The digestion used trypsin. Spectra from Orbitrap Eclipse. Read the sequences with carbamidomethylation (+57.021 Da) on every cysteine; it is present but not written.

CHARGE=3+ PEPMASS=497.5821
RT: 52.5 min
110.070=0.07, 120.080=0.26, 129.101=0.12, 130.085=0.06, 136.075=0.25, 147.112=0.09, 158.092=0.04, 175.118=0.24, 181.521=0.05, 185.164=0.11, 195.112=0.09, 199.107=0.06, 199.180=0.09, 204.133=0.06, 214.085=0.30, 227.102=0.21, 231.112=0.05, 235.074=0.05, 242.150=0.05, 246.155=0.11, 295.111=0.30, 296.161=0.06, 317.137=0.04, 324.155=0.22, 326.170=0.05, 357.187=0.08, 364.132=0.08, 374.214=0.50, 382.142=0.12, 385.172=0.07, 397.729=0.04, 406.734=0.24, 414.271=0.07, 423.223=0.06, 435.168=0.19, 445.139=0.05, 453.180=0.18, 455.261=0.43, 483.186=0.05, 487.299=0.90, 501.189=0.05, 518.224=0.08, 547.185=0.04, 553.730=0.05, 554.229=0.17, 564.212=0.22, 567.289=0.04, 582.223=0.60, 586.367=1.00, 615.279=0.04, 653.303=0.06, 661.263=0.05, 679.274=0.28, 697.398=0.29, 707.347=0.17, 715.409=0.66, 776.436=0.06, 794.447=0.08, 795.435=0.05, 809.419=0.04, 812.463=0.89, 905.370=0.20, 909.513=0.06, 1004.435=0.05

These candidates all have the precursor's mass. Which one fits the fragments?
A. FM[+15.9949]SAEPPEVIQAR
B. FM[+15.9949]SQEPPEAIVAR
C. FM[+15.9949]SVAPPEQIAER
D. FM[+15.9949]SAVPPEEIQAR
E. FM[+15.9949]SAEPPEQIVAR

A, FM[+15.9949]SAEPPEVIQAR. Number of matched b and y ions: 17 for A, 4 for B, 3 for C, 8 for D and 14 for E.

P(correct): 99%
Marked peaks: 175.118 y_1, 246.155 y_2, 374.214 y_3, 487.299 y_4, 586.367 y_5, 715.409 y_6, 812.463 y_7, 406.734 y_7^2, 909.513 y_8, 455.261 y_8^2, 295.111 b_2, 382.142 b_3, 453.180 b_4, 582.223 b_5, 679.274 b_6, 905.370 b_8, 1004.435 b_9, 158.092 y_1-NH3, 357.187 y_3-NH3, 697.398 y_6-H2O, 794.447 y_7-H2O, 795.435 y_7-NH3, 397.729 y_7-H2O^2, 231.112 b_2-CH4SO, 364.132 b_3-H2O, 435.168 b_4-H2O, 518.224 b_5-CH4SO, 564.212 b_5-H2O, 615.279 b_6-CH4SO, 661.263 b_6-H2O, 554.229 a_5, 195.112 int(PP), 199.107 int(EP-CO), 227.102 int(EP), 235.074 int(M[+15.9949]S), 242.150 int(IQ), 324.155 int(EPP), 326.170 int(PEV), 385.172 int(SAEP), 423.223 int(PPEV), 120.080 imm F